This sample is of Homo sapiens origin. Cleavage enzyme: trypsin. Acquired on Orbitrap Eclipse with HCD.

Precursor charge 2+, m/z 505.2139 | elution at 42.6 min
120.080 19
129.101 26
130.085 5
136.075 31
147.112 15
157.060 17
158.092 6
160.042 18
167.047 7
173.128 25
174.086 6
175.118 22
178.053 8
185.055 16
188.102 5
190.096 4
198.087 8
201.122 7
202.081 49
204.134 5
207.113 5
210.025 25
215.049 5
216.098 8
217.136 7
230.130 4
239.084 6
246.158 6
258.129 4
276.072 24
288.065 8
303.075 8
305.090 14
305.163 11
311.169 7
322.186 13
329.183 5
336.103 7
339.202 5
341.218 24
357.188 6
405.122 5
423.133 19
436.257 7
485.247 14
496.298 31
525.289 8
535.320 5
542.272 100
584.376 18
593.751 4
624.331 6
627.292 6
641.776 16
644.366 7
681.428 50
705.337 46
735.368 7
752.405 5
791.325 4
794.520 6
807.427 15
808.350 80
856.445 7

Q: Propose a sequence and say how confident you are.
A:
1) SNCYGYFR (99%)

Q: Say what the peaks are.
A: 175.118: y1+ +R, 322.186: y2+ +F, 485.247: y3+ +Y, 542.272: y4+ +G, 705.337: y5+ +Y, 808.350: y6+ +C, 202.081: b2+ +SN, 305.090: b3+ +C, 158.092: y1-NH3+, 305.163: y2-NH3+, 791.325: y6-NH3+, 185.055: b2-NH3+, 288.065: b3-NH3+, 174.086: a2+, 120.080: imm F, 136.075: imm Y

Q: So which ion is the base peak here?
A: The ion at m/z 542.272 is y4+, corresponding to the last 4 residues (GYFR), charge 1+.

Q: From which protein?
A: Regenerating islet-derived protein 4 (REG4, Q9BYZ8), residues 39 to 46.